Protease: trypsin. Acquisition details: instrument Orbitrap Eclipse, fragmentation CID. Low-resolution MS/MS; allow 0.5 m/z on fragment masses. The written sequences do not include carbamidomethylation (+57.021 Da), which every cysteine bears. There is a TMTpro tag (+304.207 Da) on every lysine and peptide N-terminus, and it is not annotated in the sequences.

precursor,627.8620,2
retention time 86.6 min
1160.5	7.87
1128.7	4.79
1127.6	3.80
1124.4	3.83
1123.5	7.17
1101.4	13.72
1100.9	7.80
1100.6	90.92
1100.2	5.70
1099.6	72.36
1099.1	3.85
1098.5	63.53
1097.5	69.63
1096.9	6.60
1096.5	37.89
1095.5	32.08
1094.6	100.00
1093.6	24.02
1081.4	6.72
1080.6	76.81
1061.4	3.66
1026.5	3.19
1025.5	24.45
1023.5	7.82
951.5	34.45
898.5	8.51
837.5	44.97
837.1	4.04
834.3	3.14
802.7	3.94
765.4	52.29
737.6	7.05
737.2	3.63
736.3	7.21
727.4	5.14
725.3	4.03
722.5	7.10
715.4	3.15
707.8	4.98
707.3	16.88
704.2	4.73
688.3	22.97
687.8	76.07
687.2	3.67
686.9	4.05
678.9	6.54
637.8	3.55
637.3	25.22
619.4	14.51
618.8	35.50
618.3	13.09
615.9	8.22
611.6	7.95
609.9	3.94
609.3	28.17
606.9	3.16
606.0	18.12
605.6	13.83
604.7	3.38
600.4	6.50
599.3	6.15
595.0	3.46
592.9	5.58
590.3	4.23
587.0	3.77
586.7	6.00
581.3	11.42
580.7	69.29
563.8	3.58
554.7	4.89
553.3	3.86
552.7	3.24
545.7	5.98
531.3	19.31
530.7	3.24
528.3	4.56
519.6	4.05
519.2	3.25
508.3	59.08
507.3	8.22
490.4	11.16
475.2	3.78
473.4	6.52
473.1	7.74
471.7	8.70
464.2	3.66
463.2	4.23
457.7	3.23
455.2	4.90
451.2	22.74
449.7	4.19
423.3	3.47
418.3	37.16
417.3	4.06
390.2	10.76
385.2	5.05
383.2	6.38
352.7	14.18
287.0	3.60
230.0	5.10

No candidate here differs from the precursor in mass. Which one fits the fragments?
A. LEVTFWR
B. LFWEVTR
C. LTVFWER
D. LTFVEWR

It's C: LTVFWER. A count of matched b and y ions gives 5 for A, 3 for B, 10 for C and 7 for D.

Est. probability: 99%
Annotation: 390.2 -> a1; 418.3 -> b1; 490.4 -> y3; 600.4 -> b3-H2O; 618.8 -> p-H2O++; 637.3 -> y4; 736.3 -> y5; 737.2 -> y5 isotope; 765.4 -> b4; 837.5 -> y6; 951.5 -> b5; 1080.6 -> b6